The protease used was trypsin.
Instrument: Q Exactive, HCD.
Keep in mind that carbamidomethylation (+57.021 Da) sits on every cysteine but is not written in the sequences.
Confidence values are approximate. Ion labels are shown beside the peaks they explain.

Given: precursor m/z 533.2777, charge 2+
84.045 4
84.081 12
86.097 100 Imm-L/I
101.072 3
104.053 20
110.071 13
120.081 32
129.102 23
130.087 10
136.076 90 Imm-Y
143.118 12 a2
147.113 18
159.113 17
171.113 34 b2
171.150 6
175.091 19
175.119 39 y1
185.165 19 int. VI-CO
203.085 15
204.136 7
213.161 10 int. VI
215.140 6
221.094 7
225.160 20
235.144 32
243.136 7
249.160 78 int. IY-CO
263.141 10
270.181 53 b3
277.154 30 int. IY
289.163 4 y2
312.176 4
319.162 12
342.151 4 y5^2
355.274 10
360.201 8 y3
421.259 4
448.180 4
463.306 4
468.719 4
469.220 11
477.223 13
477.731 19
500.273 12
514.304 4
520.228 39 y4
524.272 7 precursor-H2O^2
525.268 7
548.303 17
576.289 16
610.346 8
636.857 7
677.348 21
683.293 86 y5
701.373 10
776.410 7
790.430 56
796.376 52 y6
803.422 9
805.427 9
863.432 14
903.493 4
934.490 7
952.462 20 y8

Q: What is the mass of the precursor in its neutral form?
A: Taking the proton mass 1.00728 off the m/z and then multiplying by 2 gives 1064.541 Da.

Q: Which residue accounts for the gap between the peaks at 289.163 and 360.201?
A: With a residue mass of 71.037, alanine (A) matches the gap of 71.038.

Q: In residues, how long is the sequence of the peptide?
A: Number of residues: 9.

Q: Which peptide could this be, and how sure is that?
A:
  LGVIYCANR (high, 99%)

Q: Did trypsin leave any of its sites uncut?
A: No.

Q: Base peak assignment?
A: m/z: 86.097 | Ion: Imm-L/I | Description: the immonium ion of leucine or isoleucine

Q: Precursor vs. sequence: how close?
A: The m/z should be 533.2791 in theory, so the error is -2.7 ppm.